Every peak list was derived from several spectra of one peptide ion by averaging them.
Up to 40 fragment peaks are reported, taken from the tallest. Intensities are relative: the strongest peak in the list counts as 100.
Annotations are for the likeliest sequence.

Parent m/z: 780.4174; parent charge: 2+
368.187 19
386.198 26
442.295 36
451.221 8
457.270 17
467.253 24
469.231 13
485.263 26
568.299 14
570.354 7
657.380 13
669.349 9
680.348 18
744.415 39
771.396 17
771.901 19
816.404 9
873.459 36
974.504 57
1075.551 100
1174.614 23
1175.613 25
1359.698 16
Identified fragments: y10 (1075.551), y9 (974.504), y7 (744.415), y4 (442.295), y8 (873.459), b6 (485.263), b5 (386.198), y11+i (1175.613), b6-H2O (467.253), y11 (1174.614), parent-NH3²⁺ (771.901), b5-H2O (368.187), y14²⁺ (680.348), a6 (457.270), parent-H2O²⁺ (771.396), y14 (1359.698), b7-H2O (568.299), y6 (657.380), b9 (816.404), b8-H2O (669.349), y5 (570.354)
Proposed peptide: TVGGAVTTESSQPVVK [0.99]
Mods: none
Molecular formula: C66H114N18O25
Intensity explained: 96%
Bond coverage: 9 of 15
Order not shown by the fragments: T1-V2, G3-A5, P13-K16

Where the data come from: Origin (species): Zea mays. The spectra were recorded with CID fragmentation.